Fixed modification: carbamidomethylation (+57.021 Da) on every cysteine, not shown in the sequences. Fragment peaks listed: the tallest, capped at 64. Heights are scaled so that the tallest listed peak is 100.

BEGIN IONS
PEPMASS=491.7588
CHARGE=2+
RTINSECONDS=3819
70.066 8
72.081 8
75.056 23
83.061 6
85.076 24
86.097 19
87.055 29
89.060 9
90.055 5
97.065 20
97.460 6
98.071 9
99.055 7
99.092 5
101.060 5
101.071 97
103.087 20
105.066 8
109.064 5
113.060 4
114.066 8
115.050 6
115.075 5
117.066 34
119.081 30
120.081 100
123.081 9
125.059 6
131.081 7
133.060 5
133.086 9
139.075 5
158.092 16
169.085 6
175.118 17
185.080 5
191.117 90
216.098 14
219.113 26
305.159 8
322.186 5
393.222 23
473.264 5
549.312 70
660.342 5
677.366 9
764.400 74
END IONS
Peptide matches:
1. AFSQGVAFR, high
PTMs: none
Molecular formula: C45H67N13O12
Error: -0.2 ppm
Share of listed intensity explained: 62%
Bond coverage: 6 of 8
Neutral mass: 981.503 Da
Assigned peaks:
175.12 y1
322.19 y2
393.22 y3
549.31 y5
677.37 y6
764.40 y7
219.11 b2
158.09 y1-NH3
305.16 y2-NH3
660.34 y6-NH3
191.12 a2
216.10 int. SQ
72.08 immonium V
101.07 immonium Q
120.08 immonium F

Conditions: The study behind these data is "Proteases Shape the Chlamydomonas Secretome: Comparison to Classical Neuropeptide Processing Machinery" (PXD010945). This one is from Chlamydomonas reinhardtii. Proteolysis was carried out with trypsin. Recorded on Orbitrap Fusion.